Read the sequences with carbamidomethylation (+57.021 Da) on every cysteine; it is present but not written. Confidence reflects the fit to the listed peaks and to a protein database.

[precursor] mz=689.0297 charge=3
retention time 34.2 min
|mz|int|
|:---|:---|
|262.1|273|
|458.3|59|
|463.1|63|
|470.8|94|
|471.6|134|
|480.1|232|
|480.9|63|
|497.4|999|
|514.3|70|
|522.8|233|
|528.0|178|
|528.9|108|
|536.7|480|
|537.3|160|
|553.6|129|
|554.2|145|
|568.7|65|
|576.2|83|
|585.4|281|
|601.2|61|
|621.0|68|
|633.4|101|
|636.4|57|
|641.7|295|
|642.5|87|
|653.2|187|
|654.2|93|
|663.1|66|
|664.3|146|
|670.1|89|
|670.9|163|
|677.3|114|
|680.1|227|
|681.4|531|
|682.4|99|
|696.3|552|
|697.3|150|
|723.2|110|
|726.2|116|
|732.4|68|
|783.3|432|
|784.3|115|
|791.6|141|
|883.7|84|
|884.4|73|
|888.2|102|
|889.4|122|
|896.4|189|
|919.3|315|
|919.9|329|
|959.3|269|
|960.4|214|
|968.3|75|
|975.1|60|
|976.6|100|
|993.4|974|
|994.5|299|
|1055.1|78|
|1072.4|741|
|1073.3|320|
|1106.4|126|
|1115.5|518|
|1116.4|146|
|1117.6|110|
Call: LNANAHPIQLPIGSEDTFK
Confidence: near certain
PTMs: none
Formula: C92H145N25O29
Calculated monoisotopic mass: 2064.0640 Da
Bond coverage: 9 of 18
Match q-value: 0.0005
Source protein: Elongation factor G (fusA, A0A2T5IP98)
Fragment ions:
497.4,y9^2
993.4,y9
1072.4,b10
536.7,b10^2
783.3,y7
919.9,y17^2
1073.3,b10 iso1
994.5,y9 iso1
641.7,b12^2
585.4,b11^2
959.3,b9
480.1,b9^2
896.4,y8
670.9,b13^2
554.2,y10^2
791.6,y14^2
1106.4,y10
726.2,y6
784.3,y7 iso1
976.6,y18^2
883.7,y16^2
576.2,b11-H2O^2

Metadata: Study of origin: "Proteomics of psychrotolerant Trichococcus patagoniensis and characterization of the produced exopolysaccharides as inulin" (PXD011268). Species sampled: Trichococcus patagoniensis. Digestion enzyme: trypsin. For these measurements the instrument was LTQ Orbitrap and fragmentation was done by CID. Fragment masses are of low resolution, good to about 0.5 m/z.